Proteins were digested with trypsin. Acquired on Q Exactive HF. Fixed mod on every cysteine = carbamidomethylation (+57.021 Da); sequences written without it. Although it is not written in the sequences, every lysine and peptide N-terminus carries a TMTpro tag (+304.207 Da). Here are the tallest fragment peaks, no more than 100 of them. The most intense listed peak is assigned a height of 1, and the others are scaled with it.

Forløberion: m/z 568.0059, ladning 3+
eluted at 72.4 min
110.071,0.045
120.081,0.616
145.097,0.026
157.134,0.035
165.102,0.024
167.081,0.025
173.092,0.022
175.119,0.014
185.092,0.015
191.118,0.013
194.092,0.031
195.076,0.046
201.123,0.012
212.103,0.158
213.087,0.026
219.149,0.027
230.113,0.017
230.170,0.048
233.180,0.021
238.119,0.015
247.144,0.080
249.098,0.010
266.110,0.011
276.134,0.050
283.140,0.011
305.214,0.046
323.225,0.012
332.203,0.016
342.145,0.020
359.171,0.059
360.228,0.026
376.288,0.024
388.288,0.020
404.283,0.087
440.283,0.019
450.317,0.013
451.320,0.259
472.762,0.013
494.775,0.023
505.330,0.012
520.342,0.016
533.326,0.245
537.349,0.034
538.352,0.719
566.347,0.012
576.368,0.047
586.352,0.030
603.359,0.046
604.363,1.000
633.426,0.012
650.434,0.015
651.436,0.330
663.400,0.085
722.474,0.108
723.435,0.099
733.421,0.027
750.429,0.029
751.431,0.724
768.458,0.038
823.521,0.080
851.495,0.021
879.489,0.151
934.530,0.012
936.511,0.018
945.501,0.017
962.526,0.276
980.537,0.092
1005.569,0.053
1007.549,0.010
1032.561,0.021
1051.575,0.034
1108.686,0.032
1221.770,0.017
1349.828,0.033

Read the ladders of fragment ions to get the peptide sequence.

The 3+ precursor ion, m/z 568.0059, has neutral mass 1700.996 Da.

The y ladder begins at 19.018 (water plus a proton) and is read from the C-terminus:
y1 451.320: +432.302 = K(+304.21)
y2 538.352: +87.032 = S
y3 651.436: +113.084 = L/I
y4 722.474: +71.038 = A
y5 823.521: +101.047 = T
MH+ exceeds the last y ion by 878.48, corresponding to a gap (residues unknown)

b ladder from the N-terminus, baseline proton = 1.007:
b1 404.283: +403.276 = V with the terminal +304.21
b2 533.326: +129.043 = E
b3 604.363: +71.037 = A
b4 751.431: +147.068 = F
b5 879.489: +128.058 = Q
b6 980.537: +101.048 = T
b7 1051.575: +71.038 = A
Spacing between the final b ion and MH+ minus water: 632.42 = a gap (residues unknown)

Assigned peptide VEAFQTAISK, theoretical mass 1700.996 Da. The mass differences alone cannot distinguish L from I.

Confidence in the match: 99%
Fragment assignments:
| m/z | ion |
|---|---|
| 451.320 | y1 |
| 538.352 | y2 |
| 651.436 | y3 |
| 722.474 | y4 |
| 823.521 | y5 |
| 404.283 | b1 |
| 533.326 | b2 |
| 604.363 | b3 |
| 751.431 | b4 |
| 879.489 | b5 |
| 980.537 | b6 |
| 1051.575 | b7 |
| 520.342 | y2-H2O |
| 633.426 | y3-H2O |
| 586.352 | b3-H2O |
| 733.421 | b4-H2O |
| 962.526 | b6-H2O |
| 376.288 | a1 |
| 505.330 | a2 |
| 576.368 | a3 |
| 723.435 | a4 |
| 851.495 | a5 |
| 145.097 | internal TA-CO |
| 173.092 | internal TA |
| 201.123 | internal IS |
| 212.103 | internal QT-H2O |
| 230.113 | internal QT |
| 276.134 | internal FQ |
| 120.081 | immonium F |
| 305.214 | whole tag |